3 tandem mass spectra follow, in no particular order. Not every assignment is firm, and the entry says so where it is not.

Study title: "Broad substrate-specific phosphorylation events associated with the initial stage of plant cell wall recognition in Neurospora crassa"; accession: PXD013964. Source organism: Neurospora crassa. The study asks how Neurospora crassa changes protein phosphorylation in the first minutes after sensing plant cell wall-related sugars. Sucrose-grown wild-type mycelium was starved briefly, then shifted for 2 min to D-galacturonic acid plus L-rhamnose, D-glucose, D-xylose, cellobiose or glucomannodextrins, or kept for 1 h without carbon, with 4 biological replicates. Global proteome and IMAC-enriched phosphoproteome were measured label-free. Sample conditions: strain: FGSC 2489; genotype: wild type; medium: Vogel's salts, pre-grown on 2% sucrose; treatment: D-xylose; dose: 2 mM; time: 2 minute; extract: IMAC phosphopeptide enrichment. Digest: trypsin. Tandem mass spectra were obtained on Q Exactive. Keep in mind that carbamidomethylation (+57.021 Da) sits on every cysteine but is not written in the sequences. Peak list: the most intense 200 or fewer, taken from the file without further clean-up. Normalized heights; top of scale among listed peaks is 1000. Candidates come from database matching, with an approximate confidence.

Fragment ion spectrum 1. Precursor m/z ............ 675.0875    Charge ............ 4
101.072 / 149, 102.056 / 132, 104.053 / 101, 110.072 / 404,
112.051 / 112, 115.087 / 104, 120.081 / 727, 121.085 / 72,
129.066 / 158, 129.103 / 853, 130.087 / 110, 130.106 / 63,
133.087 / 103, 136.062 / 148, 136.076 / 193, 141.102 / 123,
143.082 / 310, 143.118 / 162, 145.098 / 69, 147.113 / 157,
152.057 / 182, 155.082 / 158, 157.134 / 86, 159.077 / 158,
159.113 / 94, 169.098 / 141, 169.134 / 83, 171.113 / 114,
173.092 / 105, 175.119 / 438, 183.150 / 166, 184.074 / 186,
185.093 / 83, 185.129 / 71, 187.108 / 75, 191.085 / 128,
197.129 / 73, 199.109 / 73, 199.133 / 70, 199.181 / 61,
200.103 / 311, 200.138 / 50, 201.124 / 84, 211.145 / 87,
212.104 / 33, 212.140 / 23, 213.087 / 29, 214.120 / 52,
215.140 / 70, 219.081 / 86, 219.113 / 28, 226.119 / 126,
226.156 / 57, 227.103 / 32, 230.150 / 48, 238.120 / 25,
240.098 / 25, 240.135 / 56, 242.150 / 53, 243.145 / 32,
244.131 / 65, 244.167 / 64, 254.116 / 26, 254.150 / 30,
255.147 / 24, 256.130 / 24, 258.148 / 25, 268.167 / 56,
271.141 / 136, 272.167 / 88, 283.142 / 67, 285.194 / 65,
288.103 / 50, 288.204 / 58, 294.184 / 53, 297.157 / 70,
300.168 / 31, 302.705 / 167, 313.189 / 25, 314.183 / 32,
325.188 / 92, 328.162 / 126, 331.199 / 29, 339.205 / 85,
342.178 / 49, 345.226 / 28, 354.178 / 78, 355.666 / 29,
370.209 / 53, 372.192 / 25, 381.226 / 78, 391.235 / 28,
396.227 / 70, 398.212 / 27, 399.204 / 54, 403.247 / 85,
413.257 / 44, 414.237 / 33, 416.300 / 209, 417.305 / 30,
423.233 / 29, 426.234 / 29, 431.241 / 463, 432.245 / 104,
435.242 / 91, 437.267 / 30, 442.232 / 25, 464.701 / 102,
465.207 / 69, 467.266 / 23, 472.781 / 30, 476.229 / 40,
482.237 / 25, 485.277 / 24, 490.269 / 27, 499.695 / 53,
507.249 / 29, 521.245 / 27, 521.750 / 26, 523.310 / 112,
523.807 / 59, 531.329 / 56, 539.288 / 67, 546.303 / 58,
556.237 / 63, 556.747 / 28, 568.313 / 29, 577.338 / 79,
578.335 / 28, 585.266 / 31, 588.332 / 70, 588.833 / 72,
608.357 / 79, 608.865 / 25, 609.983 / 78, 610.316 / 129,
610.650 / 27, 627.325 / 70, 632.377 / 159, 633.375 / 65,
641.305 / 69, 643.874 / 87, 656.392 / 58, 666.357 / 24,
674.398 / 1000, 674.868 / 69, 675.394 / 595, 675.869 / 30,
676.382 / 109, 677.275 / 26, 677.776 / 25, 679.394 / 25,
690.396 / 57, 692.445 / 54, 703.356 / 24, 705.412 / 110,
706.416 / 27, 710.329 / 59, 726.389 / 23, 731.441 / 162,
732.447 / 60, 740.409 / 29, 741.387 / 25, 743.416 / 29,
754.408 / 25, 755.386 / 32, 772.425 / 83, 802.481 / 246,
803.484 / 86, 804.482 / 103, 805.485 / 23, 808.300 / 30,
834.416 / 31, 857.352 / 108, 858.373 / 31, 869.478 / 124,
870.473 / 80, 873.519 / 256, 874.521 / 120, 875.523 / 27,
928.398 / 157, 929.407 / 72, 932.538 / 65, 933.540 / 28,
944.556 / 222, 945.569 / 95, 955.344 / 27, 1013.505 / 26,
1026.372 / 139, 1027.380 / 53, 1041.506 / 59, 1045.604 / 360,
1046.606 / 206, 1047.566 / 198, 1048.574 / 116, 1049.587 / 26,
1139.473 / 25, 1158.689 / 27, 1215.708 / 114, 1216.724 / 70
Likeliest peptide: SMS[Phospho]PSRGGDALAGAAAGITAAAVTDKLR at M+2
How sure: 80%
Next best: SMSPS[Phospho]RGGDALAGAAAGITAAAVTDKLR at M+2 [20%]
These differ only in where the modification sits.
Assignments, assuming the first: y1 (175.119), y2 (288.204), y3 (416.300), y4 (531.329), y5 (632.377), y6 (731.441), y7 (802.481), y7+++ (268.167), y8 (873.519), y8++ (437.267), y9 (944.556), y9++ (472.781), y10 (1045.604), y10++ (523.310), y11 (1158.689), y12 (1215.708), y12++ (608.357), y13++ (643.874), y14++ (679.394), y16++ (743.416), b2 (219.081), b9 (955.344), b10 (1026.372), b11 (1139.473), b3-H3PO4 (288.103), b9-H3PO4 (857.352), b10-H3PO4 (928.398), b10-H3PO4++ (464.701), b11-H3PO4++ (521.245), b13-H3PO4++ (585.266), a2 (191.085), internal-AGA (200.103), internal-AAA (214.120), internal-TAA-H2O (226.119), internal-LAG (242.150), internal-TAA (244.131), internal-AGAA (271.141), internal-ALAG (313.189), imm. M (104.053), y3 13C (417.305), b10-H3PO4++ 13C (465.207), b11-H3PO4++ 13C (521.750), y10++ 13C (523.807), y5 13C (633.375), y6 13C (732.447), y7 13C (803.484), y7 13C2 (804.482), y7 13C3 (805.485), y8 13C (874.521), y8 13C2 (875.523), b10-H3PO4 13C (929.407), b10 13C (1027.380), y10 13C (1046.606)

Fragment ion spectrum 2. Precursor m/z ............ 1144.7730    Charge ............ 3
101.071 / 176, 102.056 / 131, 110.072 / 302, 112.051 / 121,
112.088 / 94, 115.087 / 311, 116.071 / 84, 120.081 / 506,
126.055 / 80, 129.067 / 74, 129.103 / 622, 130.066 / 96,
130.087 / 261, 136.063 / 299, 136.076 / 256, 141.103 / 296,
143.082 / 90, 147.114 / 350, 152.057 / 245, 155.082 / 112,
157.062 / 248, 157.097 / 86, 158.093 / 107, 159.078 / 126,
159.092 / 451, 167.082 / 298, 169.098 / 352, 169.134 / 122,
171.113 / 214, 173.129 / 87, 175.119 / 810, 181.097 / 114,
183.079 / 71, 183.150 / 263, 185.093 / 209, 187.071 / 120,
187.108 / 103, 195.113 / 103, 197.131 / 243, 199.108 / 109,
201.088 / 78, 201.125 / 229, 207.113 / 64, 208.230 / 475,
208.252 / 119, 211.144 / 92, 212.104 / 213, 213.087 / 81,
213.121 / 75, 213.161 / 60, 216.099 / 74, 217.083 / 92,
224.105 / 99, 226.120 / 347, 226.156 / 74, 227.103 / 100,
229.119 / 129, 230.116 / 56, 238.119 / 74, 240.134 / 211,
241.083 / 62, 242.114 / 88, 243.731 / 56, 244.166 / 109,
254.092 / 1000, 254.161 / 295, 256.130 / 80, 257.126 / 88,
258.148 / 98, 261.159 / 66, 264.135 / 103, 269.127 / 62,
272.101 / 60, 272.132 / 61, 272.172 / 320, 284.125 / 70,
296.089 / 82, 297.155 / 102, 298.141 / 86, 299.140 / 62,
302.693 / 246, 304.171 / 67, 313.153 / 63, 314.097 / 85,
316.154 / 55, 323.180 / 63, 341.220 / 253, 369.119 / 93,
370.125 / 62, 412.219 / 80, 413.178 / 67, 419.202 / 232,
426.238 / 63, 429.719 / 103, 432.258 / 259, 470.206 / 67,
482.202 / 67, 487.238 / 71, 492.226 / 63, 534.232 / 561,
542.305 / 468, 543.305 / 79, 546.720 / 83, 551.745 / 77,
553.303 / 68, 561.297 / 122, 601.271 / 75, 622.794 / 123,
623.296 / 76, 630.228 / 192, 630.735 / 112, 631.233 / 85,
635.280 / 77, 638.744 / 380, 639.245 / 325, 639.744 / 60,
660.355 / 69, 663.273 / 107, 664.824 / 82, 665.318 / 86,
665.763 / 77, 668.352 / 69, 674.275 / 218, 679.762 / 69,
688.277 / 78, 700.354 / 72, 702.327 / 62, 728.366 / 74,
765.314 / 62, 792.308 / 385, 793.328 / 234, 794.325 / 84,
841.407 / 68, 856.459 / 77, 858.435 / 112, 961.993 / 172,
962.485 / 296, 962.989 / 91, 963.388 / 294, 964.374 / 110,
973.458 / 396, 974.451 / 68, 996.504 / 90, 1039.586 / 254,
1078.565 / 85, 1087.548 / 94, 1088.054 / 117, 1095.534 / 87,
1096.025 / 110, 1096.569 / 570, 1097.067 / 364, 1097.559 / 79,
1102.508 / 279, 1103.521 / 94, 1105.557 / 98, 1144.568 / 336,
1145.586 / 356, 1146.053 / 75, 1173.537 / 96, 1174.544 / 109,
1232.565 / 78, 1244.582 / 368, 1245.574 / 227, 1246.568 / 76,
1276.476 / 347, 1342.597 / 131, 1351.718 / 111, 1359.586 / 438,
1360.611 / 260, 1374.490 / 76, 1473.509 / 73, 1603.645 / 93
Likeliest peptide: RFDDEEGNES[Phospho]DVLDSWDAAEDS[Phospho]EVEREK at M+1
How sure: 99%
Assignments: y1 (147.114), y3 (432.258), y4 (561.297), b3 (419.202), b4 (534.232), b5 (663.273), b6 (792.308), b8 (963.388), b8++ (482.202), b9++ (546.720), b10++ (630.228), b12 (1473.509), y1-H2O (129.103), y1-NH3 (130.087), y2-H2O (258.148), y2-NH3++ (130.066), y7-H3PO4 (858.435), y7-H3PO4++ (429.719), y8-H3PO4 (973.458), y8-H3PO4++ (487.238), y9-H3PO4 (1102.508), y9-H3PO4++ (551.745), y10-H3PO4 (1173.537), y11-H3PO4 (1244.582), y11-H3PO4++ (622.794), y12-H3PO4 (1359.586), b11-H3PO4 (1276.476), b11-H3PO4++ (638.744), b12-H3PO4++ (688.277), b14-H3PO4 (1603.645), a5 (635.280), imm. E (102.056), imm. R-NH3 (112.088), imm. F (120.081), imm. W (159.092), y11-H3PO4++ 13C (623.296), b10++ 13C (630.735), b10++ 13C2 (631.233), b11-H3PO4++ 13C (639.245), b11-H3PO4++ 13C2 (639.744), y9-H3PO4 13C (1103.521), y10-H3PO4 13C (1174.544)

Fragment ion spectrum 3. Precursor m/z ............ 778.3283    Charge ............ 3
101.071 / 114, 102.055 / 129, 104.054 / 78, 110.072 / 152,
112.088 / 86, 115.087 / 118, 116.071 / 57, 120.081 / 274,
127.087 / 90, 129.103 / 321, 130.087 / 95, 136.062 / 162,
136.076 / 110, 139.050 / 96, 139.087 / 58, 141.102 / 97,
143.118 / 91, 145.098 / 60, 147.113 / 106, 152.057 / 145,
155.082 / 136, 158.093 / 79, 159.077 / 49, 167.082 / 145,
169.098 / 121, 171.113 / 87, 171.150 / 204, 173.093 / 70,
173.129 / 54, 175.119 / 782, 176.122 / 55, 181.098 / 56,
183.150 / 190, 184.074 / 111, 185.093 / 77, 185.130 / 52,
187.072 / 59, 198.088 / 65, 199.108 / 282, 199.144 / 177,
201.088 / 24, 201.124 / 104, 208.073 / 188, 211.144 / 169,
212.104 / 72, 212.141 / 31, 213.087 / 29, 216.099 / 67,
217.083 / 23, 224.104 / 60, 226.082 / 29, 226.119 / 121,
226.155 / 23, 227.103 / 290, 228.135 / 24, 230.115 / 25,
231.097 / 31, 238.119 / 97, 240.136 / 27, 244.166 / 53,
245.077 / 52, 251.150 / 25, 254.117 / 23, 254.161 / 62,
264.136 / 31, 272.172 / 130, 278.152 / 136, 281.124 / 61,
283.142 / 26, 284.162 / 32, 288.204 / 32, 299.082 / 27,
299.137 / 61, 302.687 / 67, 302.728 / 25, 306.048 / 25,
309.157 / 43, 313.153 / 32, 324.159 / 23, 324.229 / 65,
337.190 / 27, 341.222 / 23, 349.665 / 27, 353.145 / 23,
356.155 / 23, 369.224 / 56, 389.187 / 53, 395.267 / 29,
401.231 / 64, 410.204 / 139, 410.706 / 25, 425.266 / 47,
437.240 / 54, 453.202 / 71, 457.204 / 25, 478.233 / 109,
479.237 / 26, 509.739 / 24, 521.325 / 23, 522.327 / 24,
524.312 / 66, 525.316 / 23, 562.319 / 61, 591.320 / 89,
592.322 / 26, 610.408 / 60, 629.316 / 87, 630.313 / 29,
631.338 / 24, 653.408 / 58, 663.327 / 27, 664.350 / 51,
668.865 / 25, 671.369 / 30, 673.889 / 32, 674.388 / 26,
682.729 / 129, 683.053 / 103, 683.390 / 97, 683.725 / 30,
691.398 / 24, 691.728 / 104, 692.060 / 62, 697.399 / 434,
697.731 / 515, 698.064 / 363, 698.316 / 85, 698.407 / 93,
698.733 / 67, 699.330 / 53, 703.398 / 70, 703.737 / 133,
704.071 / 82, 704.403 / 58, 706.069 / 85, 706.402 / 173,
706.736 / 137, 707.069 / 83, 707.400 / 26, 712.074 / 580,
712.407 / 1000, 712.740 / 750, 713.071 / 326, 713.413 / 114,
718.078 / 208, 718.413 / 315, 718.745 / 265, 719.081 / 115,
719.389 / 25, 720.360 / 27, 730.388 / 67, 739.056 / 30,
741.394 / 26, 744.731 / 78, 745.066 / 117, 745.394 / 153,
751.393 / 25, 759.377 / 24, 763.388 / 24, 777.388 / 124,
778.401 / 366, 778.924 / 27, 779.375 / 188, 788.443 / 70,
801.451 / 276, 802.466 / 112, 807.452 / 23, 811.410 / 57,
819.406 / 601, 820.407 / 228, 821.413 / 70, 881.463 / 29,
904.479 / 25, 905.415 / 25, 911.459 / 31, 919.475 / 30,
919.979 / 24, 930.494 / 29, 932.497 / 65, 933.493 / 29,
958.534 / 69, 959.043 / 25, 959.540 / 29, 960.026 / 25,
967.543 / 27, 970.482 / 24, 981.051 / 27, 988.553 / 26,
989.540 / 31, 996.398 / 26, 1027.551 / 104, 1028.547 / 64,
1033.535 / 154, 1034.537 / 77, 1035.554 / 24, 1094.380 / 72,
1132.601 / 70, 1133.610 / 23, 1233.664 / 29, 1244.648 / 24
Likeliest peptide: S[Phospho]CS[Phospho]PNNRTDIPEPIIAEMK at M+1
How sure: 55%
Next best: SCS[Phospho]PNNRT[Phospho]DIPEPIIAEMK at M+1 [15%]; S[Phospho]CSPNNRT[Phospho]DIPEPIIAEMK at M+1 [10%]
These differ only in where the modification sits.
Assignments, assuming the first: y1 (147.113), y2 (278.152), y4 (478.233), y5 (591.320), y7 (801.451), y7++ (401.231), y8 (930.494), y9 (1027.551), y16++ (919.475), y1-H2O (129.103), y1-NH3 (130.087), y3-H2O (389.187), b9-H3PO4 (1094.380), imm. E (102.055), imm. M (104.054), imm. R-NH3 (112.088), y4 13C (479.237), y5 13C (592.322), y16++ 13C (919.979), y9 13C (1028.547)